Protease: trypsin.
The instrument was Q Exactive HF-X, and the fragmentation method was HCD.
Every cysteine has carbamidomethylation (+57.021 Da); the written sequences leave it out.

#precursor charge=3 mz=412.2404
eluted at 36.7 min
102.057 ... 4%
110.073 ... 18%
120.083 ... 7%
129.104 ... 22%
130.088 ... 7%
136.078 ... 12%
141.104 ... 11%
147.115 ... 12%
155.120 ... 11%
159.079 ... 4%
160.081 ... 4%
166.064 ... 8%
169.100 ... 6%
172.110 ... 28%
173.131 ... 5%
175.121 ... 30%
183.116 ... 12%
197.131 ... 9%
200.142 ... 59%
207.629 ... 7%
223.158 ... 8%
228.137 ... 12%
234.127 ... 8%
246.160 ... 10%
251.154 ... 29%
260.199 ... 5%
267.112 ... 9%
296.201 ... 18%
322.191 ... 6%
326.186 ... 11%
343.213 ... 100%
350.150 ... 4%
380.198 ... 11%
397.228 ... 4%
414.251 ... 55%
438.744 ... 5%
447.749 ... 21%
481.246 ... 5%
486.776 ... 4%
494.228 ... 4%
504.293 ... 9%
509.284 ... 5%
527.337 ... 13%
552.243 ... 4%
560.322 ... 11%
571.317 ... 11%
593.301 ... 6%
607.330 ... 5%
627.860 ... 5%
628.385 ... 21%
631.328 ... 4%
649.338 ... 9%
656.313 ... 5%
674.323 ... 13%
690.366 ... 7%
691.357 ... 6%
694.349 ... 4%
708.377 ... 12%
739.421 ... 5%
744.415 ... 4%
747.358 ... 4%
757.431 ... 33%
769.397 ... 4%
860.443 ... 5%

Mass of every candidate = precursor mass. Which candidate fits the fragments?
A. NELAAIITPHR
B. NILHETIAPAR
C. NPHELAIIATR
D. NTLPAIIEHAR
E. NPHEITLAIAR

B (NILHETIAPAR).

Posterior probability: 99%
Peaks accounted for:
- y3+, 343.213
- a2+, 200.142
- y4+, 414.251
- y7+, 757.431
- y1+, 175.121
- internal-LH, 251.154
- y3++, 172.110
- y8++, 447.749
- y6+, 628.385
- immonium H, 110.073
- y5+, 527.337
- b2+, 228.137
- b6+, 708.377
- y3-NH3+, 326.186
- internal-LHE, 380.198
- internal-AP-CO, 141.104
- y2+, 246.160
- y9++, 504.293
- internal-HE, 267.112
- internal-LH-CO, 223.158
- y4++, 207.629
- b6-H2O+, 690.366
- b6-NH3+, 691.357
- internal-AP, 169.100
- y8-H2O++, 438.744
- y7-H2O+, 739.421
- internal-LHET, 481.246
- b5+, 607.330
- y4-NH3+, 397.228
- immonium E, 102.057